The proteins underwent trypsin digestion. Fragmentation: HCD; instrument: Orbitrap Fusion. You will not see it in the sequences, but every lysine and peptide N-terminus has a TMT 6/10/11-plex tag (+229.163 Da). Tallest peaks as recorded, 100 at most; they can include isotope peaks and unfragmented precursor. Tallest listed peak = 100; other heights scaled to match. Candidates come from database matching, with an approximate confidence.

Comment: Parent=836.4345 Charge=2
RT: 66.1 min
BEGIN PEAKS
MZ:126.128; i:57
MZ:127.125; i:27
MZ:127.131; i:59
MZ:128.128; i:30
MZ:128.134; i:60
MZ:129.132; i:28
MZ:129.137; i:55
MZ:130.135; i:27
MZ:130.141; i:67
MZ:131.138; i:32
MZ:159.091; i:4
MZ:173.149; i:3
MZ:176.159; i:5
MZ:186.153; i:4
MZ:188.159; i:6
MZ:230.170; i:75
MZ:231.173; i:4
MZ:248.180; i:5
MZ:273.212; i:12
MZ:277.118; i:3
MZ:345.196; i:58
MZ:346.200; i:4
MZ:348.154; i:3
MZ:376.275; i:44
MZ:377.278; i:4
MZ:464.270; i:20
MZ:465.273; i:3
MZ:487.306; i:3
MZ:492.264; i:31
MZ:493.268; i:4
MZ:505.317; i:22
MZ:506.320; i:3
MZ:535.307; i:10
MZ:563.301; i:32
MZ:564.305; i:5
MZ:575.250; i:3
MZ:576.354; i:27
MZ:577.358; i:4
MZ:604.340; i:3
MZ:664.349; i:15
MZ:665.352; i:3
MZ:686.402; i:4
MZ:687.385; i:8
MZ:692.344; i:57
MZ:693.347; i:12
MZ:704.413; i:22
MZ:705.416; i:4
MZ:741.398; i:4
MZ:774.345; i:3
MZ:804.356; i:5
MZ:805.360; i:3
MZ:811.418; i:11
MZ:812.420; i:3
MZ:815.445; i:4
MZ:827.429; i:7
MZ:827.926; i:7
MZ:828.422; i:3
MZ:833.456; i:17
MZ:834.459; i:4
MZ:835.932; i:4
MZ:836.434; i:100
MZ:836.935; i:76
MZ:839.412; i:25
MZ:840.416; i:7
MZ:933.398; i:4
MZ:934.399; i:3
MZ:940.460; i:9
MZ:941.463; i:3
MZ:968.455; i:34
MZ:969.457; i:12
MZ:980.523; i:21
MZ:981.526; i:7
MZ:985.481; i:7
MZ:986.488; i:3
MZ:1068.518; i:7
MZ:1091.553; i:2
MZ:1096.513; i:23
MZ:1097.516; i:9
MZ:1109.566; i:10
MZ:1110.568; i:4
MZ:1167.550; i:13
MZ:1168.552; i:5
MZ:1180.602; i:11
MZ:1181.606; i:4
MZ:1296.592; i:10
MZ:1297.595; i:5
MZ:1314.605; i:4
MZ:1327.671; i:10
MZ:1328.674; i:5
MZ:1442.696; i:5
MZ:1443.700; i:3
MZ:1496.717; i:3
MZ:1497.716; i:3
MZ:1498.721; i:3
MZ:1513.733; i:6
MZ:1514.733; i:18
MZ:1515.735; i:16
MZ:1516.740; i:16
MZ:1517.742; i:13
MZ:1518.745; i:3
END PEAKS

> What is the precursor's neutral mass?
Neutral mass: 1670.854 Da; formula: (m/z − 1.00728) × 2.

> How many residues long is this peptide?
Residue count: 10.

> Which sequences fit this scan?
#1 DFAEFEQAEK [99%]

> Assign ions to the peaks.
836.43 [parent^2+], 836.94 [parent^2+ 13C], 230.17 [tag ion], 130.14 [reporter ion], 128.13 [reporter ion], 127.13 [reporter ion], 345.20 [b1], 126.13 [reporter ion], 692.34 [b4], 129.14 [reporter ion], 376.28 [y1], 968.46 [b6], 131.14 [reporter ion], 563.30 [b3], 492.26 [b2], 128.13 [reporter ion], 129.13 [reporter ion], 127.13 [reporter ion], 130.14 [reporter ion], 576.35 [y3], 839.41 [b5], 1096.51 [b7], 505.32 [y2], 704.41 [y4], 980.52 [y6], 464.27 [a2], 833.46 [y5], 664.35 [a4], 1167.55 [b8], 969.46 [b6 13C], 693.35 [b4 13C], 811.42 [a5], 1180.60 [y8], 535.31 [a3], 1296.59 [b9], 1109.57 [y7], 1327.67 [y9], 940.46 [a6], 1097.52 [b7 13C], 687.39 [y4-NH3], 840.42 [b5 13C], 827.93 [parent-H2O^2+ 13C], 981.53 [y6 13C], 827.43 [parent-H2O^2+], 1068.52 [a7], 1328.67 [y9 13C], 564.31 [b3 13C], 1168.55 [b8 13C], 1297.60 [b9 13C], 493.27 [b2 13C], 815.45 [y5-H2O], 346.20 [b1 13C], 705.42 [y4 13C], 1181.61 [y8 13C], 834.46 [y5 13C], 1110.57 [y7 13C], 686.40 [y4-H2O], 231.17 [tag ion 13C], 577.36 [y3 13C], 377.28 [y1 13C], 665.35 [a4 13C], 348.15 [internal-FAE], 487.31 [y2-H2O], 465.27 [a2 13C], 812.42 [a5 13C], 941.46 [a6 13C], 277.12 [internal-EF], 506.32 [y2 13C], 828.42 [parent-H2O^2+ 13C2], 1091.55 [y7-H2O]

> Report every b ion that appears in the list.
b1, b2, b3, b4, b5, b6, b7, b8 and b9.